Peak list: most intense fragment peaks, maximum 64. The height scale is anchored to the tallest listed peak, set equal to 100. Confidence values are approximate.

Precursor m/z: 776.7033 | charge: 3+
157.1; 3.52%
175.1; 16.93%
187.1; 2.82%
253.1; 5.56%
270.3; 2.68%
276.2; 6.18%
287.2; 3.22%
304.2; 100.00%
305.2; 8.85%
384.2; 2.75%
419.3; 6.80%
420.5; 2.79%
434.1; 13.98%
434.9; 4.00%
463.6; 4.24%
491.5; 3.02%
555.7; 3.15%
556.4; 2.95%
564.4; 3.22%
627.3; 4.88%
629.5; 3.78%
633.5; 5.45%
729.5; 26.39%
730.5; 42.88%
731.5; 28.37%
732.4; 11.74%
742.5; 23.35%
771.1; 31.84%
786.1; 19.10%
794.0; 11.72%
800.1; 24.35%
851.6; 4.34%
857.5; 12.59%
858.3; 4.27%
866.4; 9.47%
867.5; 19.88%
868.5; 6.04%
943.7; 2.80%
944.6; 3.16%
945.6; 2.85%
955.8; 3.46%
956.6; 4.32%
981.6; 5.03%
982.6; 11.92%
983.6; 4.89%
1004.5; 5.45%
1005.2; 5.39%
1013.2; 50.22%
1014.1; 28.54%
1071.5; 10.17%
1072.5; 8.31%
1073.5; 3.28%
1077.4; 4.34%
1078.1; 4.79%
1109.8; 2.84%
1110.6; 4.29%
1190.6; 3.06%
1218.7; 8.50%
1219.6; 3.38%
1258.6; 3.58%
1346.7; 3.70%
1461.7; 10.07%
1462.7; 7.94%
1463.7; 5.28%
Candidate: RINNEDNSQFKDHPTLN[Deamidated]ER (near certain)
PTMs: deamidation on N17
Formula: C96H150N32O36
Precursor mass error: -0.4 ppm
Source protein: Serine/threonine-protein kinase tousled-like 1 (TLK1, Q9UKI8)
Location: 437-455
Taxon: Homo sapiens
Peak assignments:
mz,ion
304.2,y2
1013.2,b17++
730.5,y6
771.1,prec-H2O+++
800.1,b13++
742.5,b6
867.5,y7
175.1,y1
982.6,y8
794.0,y13++
1071.5,b9
1461.7,b12
1218.7,b10
1072.5,b9 isotope
1462.7,b12 isotope
419.3,y3
868.5,y7 isotope
633.5,y5
983.6,y8 isotope
627.3,b5
851.6,y14++
1110.6,y9
629.5,y10++
1346.7,b11
157.1,y1-H2O
955.8,b16++
1219.6,b10 isotope
287.2,y2-NH3
384.2,b3
270.3,b2

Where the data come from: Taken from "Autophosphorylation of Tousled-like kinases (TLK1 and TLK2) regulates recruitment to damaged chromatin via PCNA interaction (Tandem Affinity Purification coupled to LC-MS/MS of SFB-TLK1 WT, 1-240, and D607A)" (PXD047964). The sample was obtained from Homo sapiens. Experimental condition: strain: HEK293T; material: cells; treatment: tandem affinity purification with SFB-TLK1 bait; extract: streptavidin and S-protein affinity purified complexes. The sample was digested using trypsin. Instrument for these spectra: Orbitrap Fusion Lumos. MS2 resolution: low (0.5 m/z tolerance).